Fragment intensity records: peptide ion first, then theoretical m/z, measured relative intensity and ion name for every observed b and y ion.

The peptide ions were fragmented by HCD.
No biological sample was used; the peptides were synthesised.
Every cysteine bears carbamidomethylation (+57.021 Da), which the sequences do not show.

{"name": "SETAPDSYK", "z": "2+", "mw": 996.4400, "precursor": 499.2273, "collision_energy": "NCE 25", "data": {"147.113": [10, "y1"], "217.082": [609, "b2"], "305.148": [70, "y5^2+"], "318.130": [120, "b3"], "389.167": [40, "b4"], "391.190": [30, "y7^2+"], "397.208": [40, "y3"], "512.235": [20, "y4"], "609.288": [519, "y5"], "680.325": [240, "y6"], "781.373": [999, "y7"]}}

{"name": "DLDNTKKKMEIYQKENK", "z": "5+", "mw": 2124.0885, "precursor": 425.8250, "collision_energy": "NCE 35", "data": {"131.081": [28, "y2^2+"], "147.113": [999, "y1"], "229.118": [208, "b2"], "259.650": [69, "y4^2+"], "261.156": [527, "y2"], "308.171": [28, "y7^3+"], "323.680": [42, "y5^2+"], "390.198": [375, "y3"], "405.211": [416, "y6^2+"], "437.564": [28, "y10^3+"], "461.753": [180, "y7^2+"], "480.262": [83, "y11^3+"], "518.293": [444, "y4"], "522.961": [69, "y12^3+"], "556.643": [222, "y13^3+"], "591.795": [153, "y9^2+"], "594.657": [69, "y14^3+"], "633.000": [139, "y15^3+"], "646.352": [166, "y5"], "655.842": [97, "y10^2+"], "719.890": [83, "y11^2+"], "809.415": [194, "y6"], "922.499": [55, "y7"], "1051.542": [28, "y8"]}}

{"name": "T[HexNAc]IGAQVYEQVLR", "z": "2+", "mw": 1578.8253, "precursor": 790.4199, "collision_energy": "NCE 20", "data": {"175.119": [250, "y1"], "288.203": [190, "y2"], "387.271": [80, "y3"], "418.218": [110, "b2"], "515.330": [150, "y4"], "517.785": [50, "y8^2+"], "546.277": [20, "b4"], "553.304": [80, "y9^2+"], "581.814": [519, "y10^2+"], "638.356": [60, "y11^2+"], "644.373": [240, "y5"], "807.436": [759, "y6"], "906.504": [410, "y7"], "1034.563": [380, "y8"], "1105.600": [90, "y9"], "1162.621": [999, "y10"]}}